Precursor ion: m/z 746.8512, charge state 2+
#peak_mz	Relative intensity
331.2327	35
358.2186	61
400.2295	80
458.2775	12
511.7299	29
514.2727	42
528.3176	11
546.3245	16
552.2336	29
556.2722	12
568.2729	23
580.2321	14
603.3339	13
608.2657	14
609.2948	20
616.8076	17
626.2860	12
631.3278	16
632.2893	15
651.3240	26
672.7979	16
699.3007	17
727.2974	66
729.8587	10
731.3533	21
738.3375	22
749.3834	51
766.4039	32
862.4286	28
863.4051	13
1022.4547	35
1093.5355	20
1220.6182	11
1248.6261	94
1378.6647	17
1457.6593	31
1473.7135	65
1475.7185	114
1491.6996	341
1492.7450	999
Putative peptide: LQQADFYGSQALK and an aluminium ion in place of three protons (+23.958 Da), position not fixed by the fragments
How sure: low, 40%
Precursor neutral mass: 1491.688 Da
Assignments: y3 (331.2327); y5 (546.3245); y7 (766.4039); y11++ (626.2860); b5 (580.2321); b6 (727.2974); y5-H2O (528.3176); y7-NH3 (749.3834); a5 (552.2336); a6 (699.3007); precursor-NH3++ (738.3375)

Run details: The origin of the sample is Akkermansia muciniphila ATCC BAA-835. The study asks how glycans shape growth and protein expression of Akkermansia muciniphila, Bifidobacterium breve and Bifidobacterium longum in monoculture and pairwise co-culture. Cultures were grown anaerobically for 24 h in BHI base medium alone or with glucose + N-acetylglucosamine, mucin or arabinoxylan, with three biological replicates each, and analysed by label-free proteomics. Sample details: strain: ATCC BAA-835; treatment: monoculture; medium: BHI base medium; material: cell pellet; time: 24 h. Proteolytic enzyme: trypsin. MS used: timsTOF Pro.